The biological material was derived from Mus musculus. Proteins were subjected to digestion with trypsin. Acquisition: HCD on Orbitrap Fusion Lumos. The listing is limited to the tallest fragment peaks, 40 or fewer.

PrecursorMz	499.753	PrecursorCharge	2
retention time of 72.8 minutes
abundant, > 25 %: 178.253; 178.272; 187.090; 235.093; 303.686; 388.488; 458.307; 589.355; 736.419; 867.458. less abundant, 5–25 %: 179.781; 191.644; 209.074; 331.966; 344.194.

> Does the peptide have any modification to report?
No, none.

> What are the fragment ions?
235.093  a2
458.307  y4
589.355  y5
736.419  y6
867.458  y7

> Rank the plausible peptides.
  MMFMGLIR (confidence 99%)

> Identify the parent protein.
Peroxiredoxin-like 2A (Prxl2a, Q9CYH2), residues 137 to 144.

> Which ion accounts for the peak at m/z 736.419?
Ion y6 is the peak at m/z 736.419: the last 6 residues (FMGLIR), charge 1+.